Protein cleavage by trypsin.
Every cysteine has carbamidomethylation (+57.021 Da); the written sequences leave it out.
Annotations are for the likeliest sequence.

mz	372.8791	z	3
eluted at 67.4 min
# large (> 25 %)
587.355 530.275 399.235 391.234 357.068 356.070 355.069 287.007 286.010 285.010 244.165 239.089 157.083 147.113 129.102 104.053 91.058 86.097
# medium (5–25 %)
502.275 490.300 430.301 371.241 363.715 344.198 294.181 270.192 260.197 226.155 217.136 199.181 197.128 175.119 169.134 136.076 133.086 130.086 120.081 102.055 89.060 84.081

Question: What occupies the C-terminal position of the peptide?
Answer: It is lysine (K).

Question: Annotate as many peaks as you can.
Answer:
y1+ +K	147.113
y2+ +P	244.165
y3+ +F	391.234
y4+ +V	490.300
y5+ +P	587.355
y5++	294.181
b2+ +RL	270.192
b3+ +E	399.235
b4+ +M	530.275
y1-H2O+	129.102
y1-NH3+	130.086
y2-H2O+	226.155
a3+	371.241
internal PV-CO	169.134
internal PV	197.128
internal PVF	344.198
immonium K-NH3	84.081
immonium L/I	86.097
immonium E	102.055
immonium M	104.053
immonium F	120.081

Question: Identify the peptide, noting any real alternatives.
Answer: RLEMPVFPK
Confidence: 0.99
Alternative assignments: nothing close

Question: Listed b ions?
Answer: b2, b3 and b4.

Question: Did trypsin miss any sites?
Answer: 1: after R1.

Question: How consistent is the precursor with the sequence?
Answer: Error -0.6 ppm vs. calculated m/z 372.8793.